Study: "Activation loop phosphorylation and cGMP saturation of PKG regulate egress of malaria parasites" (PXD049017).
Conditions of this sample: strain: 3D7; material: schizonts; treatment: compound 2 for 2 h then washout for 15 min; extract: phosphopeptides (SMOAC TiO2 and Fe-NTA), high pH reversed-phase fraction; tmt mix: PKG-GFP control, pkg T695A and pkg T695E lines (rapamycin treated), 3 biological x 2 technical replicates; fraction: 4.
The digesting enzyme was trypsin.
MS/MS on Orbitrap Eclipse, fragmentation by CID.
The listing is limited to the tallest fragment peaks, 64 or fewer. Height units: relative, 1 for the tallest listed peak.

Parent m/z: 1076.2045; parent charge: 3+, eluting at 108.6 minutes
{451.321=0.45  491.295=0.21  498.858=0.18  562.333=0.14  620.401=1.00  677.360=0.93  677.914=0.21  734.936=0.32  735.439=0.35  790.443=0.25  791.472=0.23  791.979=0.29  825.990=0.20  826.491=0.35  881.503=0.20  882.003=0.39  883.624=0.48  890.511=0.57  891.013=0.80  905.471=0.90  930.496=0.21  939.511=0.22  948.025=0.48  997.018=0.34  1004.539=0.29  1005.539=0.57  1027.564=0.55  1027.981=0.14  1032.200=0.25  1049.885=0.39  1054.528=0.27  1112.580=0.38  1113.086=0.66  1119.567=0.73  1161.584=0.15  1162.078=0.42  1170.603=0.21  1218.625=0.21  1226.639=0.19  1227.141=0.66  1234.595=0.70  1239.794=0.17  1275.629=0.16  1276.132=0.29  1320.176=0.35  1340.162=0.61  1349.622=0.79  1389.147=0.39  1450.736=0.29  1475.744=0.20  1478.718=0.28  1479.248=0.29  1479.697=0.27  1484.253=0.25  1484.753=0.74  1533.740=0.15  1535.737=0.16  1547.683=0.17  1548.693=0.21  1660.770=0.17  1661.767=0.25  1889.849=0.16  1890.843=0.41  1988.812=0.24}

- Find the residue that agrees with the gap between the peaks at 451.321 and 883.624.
  Between the peaks lies a gap of 432.303, matching lysine (K) with a TMTpro tag, for which the residue mass is 432.302.

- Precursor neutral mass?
  3225.592 Da, calculated as (m/z − 1.00728) × 3.

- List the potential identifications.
  [TMTpro]-WADIDVDDDES[Phospho]INDNEIK[TMTpro]K[TMTpro]
ID confidence: 99%
Could also be: -

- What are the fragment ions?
  y1 451.32, b1 491.30, y3++ 498.86, b2 562.33, y5++ 620.40, b3 677.36, y6++ 677.91, y7++ 734.94, y7++ iso1 735.44, b4 790.44, y8++ 791.47, y8++ iso1 791.98, y9-H3PO4++ 825.99, y9-H3PO4++ iso1 826.49, y2 883.62, y10-H3PO4++ 890.51, y10-H3PO4++ iso1 891.01, b5 905.47, y10-H2O++ 930.50, y11-H3PO4++ 948.03, y11++ 997.02, b6 1004.54, y12-H3PO4++ 1005.54, y12++ 1054.53, y14-H3PO4++ 1112.58, y14-H3PO4++ iso1 1113.09, b7 1119.57, y14++ 1161.58, y14++ iso1 1162.08, y16-H3PO4++ 1226.64, b8 1234.60, y5 1239.79, y16++ 1275.63, y16++ iso1 1276.13, b9 1349.62, b11-H3PO4 1547.68, b11-H3PO4 iso1 1548.69, b12-H3PO4 1660.77, b12-H3PO4 iso1 1661.77, b14-H3PO4 1889.85

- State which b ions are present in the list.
  b1, b2, b3, b4, b5, b6, b7, b8 and b9.

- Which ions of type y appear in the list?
  y1, y2, y3, y5, y6, y7, y8, y11, y12, y14 and y16.